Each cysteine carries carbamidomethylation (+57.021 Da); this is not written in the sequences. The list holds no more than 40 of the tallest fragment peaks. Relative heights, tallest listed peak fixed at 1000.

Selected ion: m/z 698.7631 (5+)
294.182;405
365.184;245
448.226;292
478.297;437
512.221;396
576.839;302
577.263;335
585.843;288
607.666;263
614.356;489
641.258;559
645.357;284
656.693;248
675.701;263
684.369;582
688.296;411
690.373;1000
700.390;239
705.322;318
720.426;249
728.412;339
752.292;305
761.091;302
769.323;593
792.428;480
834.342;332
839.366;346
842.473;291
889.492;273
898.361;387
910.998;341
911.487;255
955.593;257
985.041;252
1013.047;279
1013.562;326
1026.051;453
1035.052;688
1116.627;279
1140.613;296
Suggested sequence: LVPAHIRPVLASQGLDIDHFTPLTEQEM(ox)M(ox)AK, 60%
Measured neutral mass: 3488.779 Da
Identified fragments: y6 769.323, y5 641.258, y4 512.221, y7 898.361, y5-CH4SO 577.263, y6-CH4SO 705.322, y6-NH3 752.292, b21 3+ 761.091, b14 2+ 720.426, y3 365.184

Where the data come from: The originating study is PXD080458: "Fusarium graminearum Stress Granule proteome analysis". Organism of origin: Fusarium graminearum. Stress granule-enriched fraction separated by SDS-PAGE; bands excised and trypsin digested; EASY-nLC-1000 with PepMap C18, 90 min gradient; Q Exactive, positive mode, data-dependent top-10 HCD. The sample: extract: stress granule-enriched fraction. The sample was digested using trypsin. Data were collected on Q Exactive.